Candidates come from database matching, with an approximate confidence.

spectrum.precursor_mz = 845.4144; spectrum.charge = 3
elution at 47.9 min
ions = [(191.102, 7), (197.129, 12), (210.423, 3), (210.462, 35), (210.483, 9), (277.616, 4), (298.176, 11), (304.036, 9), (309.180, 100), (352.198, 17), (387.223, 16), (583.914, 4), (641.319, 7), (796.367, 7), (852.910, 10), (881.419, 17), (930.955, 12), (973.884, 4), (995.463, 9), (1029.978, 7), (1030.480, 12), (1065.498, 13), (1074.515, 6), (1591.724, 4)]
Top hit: TLHPGNSGNAEHTQFLGVESAPVTA (good, 90%)
Modified residues: none | Chemical formula: C109H168N32O38 | Monoisotopic mass: 2533.2197 Da | Precursor mass error: +0.6 ppm | Intensity explained: 48% | Bonds covered: 8 of 24 | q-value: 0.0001 | Precursor neutral mass: 2533.221 Da
Marked peaks: y2 = 191.102 | b2-H2O = 197.129 | int PVT = 298.176 | b3 = 352.198 | y4 = 387.223 | b15^2 = 796.367 | b16^2 = 852.910 | b17^2 = 881.419 | b18^2 = 930.955 | b19^2 = 995.463 | b20-H2O^2 = 1029.978 | b20-NH3^2 = 1030.480 | b21-H2O^2 = 1065.498 | b21^2 = 1074.515 | b15 = 1591.724

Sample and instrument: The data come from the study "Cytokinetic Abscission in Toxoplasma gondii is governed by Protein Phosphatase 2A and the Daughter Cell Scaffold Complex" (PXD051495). The sample originates from Toxoplasma gondii. Proteins were proteolysed with trypsin. Tandem mass spectra were obtained on Q Exactive HF.